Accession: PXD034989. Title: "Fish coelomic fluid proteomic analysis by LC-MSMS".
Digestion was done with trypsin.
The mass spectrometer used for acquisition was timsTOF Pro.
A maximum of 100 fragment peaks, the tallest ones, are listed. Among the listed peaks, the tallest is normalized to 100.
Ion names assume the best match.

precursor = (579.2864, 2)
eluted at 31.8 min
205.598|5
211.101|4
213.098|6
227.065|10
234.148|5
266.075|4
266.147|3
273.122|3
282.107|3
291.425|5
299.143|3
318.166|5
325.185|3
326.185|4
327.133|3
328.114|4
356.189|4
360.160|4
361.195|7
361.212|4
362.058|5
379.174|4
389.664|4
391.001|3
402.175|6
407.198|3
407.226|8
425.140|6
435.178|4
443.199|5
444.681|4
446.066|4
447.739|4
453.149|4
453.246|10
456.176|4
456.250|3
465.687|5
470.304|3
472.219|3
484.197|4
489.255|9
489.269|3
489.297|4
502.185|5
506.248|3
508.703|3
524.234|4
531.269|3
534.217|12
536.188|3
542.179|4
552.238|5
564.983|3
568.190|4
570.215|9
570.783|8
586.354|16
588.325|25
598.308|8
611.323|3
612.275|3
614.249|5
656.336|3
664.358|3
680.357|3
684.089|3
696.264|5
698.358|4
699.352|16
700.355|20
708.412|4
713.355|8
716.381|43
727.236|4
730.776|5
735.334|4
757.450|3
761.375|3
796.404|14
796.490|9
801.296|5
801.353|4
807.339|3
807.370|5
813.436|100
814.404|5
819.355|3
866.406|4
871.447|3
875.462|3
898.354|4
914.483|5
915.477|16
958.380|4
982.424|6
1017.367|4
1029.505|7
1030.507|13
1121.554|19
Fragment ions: y6 = 813.44, y5 = 716.38, y4 = 588.33, y5-NH3 = 699.35, y6-NH3 = 796.40, b2-NH3 = 227.07, int. PQVQ = 453.25, y3 = 489.26, y6++ = 407.23, y8 = 1029.51, y2 = 361.20, b5-H2O = 552.24, y7 = 914.48, b3-NH3 = 328.11, int. QVQ = 356.19, b3-H2O = 327.13, y8-H2O++ = 506.25, int. PQV = 325.19
Best candidate: QDTPQVQWR - secure, 99%
PTMs: none
Chemical formula: C50H76N16O16
Error: -3.7 ppm
Share of listed intensity explained: 40%
Backbone bonds with an ion: 7 of 8
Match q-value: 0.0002
Protein match: Neural cell adhesion molecule L1 (LOC113065522, A0A6P6M7E3)
Location: 558-566
Observed mass: 1156.558 Da